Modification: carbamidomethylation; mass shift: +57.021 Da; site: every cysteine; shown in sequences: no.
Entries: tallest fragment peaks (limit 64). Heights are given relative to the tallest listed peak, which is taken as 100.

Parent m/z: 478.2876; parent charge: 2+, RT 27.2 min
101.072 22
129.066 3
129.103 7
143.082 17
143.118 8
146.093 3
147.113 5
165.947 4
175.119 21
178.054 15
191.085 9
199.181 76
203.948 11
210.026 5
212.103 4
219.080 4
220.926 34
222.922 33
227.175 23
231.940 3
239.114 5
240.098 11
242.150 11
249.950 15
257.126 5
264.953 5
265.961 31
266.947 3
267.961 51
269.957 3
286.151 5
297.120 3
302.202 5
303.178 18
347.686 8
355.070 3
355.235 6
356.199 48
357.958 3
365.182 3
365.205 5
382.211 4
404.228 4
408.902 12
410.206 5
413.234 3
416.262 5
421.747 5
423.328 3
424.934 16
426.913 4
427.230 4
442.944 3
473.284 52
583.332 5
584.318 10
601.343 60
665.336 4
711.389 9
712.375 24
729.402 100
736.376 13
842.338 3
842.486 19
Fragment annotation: 101.072 is immonium Q; 175.119 is y1; 199.181 is a2; 227.175 is b2; 242.150 is internal-LQ; 257.126 is internal-QQ; 286.151 is y2-17; 303.178 is y2; 355.235 is b3; 365.205 is y6(2+); 413.234 is y7-17(2+); 416.262 is y3; 421.747 is y7(2+); 427.230 is internal-LQQG; 473.284 is y4; 584.318 is y5-17; 601.343 is y5; 712.375 is y6-17; 729.402 is y6; 842.486 is y7
Call: LLQQGLQR [almost certain]
Modifications: none
Cleavages seen: 7 of 7
Taxon: Homo sapiens
Residues the ladder does not order: none

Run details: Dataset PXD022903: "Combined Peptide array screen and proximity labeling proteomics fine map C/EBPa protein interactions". The sample under study is from Homo sapiens. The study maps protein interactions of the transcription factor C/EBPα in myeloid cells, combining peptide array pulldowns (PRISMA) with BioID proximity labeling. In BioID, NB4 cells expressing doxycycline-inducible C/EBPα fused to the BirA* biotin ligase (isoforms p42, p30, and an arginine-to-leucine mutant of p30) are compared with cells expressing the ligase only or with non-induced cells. Conditions of this sample: strain: NB4; material: cells; extract: neutravidin pulldown of biotinylated proteins; method: BioID, label-free DDA, Q Exactive HF-X. The protease used was trypsin. Fragmentation technique: HCD.